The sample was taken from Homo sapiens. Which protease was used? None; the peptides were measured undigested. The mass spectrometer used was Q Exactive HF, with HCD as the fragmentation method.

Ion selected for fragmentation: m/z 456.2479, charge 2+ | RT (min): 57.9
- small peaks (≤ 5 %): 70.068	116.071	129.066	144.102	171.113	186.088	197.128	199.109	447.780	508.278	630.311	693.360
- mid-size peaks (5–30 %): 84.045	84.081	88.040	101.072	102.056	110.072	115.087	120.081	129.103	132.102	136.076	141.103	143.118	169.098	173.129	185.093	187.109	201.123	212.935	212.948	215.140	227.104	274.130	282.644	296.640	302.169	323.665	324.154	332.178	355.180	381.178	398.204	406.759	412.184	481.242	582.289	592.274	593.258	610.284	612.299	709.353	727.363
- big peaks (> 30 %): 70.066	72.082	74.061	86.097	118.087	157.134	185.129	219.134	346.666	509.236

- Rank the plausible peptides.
    LAPPEGQTV: 98%

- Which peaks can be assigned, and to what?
  70.066 [P immonium], 72.082 [V immonium], 74.061 [T immonium], 84.045 [E-H2O immonium], 86.097 [L/I immonium], 101.072 [Q immonium], 102.056 [E immonium], 118.087 [y1], 141.103 [int(AP-CO)], 157.134 [a2], 169.098 [int(AP)], 185.129 [b2], 186.088 [int(GQ)], 199.109 [int(PE-CO)], 201.123 [y2-H2O], 219.134 [y2], 227.104 [int(PE)], 324.154 [int(PPE)], 381.178 [int(PPEG)], 412.184 [int(PEGQ)], 508.278 [b5], 509.236 [int(PPEGQ)], 610.284 [int(PPEGQT)], 612.299 [y6-H2O], 630.311 [y6], 693.360 [b7], 709.353 [y7-H2O], 727.363 [y7]

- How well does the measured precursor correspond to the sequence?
  Taking 456.2453 as the calculated m/z, the error equals +5.8 ppm.

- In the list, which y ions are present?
  y1, y2, y6 and y7.